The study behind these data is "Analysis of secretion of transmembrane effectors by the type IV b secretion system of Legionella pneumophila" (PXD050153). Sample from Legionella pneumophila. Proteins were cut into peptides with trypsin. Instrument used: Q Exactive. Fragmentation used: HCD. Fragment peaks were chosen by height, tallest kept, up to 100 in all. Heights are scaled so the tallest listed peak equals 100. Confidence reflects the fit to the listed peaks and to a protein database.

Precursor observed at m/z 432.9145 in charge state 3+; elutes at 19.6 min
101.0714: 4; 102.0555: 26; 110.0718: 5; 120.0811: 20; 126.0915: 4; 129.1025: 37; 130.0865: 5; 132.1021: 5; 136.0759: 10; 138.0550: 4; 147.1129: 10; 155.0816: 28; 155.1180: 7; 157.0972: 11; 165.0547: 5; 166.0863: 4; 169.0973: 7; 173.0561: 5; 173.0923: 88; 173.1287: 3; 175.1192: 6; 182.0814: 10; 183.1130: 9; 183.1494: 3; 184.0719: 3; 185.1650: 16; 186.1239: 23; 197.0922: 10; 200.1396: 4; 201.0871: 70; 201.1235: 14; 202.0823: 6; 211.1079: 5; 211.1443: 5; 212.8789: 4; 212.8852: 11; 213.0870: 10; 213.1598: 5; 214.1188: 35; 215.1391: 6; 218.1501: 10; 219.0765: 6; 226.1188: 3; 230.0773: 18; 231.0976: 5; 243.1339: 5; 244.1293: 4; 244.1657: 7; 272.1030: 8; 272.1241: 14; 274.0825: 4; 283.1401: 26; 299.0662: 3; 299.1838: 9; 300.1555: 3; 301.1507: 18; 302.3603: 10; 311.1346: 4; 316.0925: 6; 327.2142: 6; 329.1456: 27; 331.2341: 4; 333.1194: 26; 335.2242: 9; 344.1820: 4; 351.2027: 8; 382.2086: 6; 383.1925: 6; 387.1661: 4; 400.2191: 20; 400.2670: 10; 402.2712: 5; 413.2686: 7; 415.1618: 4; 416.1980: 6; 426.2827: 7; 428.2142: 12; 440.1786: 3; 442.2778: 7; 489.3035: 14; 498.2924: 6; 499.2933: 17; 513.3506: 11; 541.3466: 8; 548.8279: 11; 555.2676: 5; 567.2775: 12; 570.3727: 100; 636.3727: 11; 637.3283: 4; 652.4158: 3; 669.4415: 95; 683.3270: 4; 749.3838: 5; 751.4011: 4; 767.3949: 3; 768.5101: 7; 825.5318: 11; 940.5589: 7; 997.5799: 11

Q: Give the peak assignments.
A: {"y1 +K": 147.1129, "y2 +P": 244.1657, "y3 +R": 400.2670, "y4 +I": 513.3506, "y5 +G": 570.3727, "y6 +V": 669.4415, "y6++": 335.2242, "y7 +V": 768.5101, "y8 +G": 825.5318, "y8++": 413.2686, "y9 +D": 940.5589, "y10 +G": 997.5799, "y10++": 499.2933, "y11++ +V": 548.8279, "b2 +AE": 201.0871, "b3 +V": 300.1555, "y1-H2O": 129.1025, "y1-NH3": 130.0865, "y6-NH3": 652.4158, "a2": 173.0923, "VGD internal": 272.1241, "GIR internal": 327.2142, "VGDG internal": 329.1456, "VGIR internal": 426.2827, "imm. E": 102.0555}

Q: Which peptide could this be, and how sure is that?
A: AEVGDGVVGIRPK
Match confidence: 99%
Apparently also in the isolation window: NDFSAIAK/2 at m/z 433.22, with y2 218.1501, b2 230.0773, y3 331.2341, y4 402.2712, y5 489.3035, y6 636.3727, y7 751.4011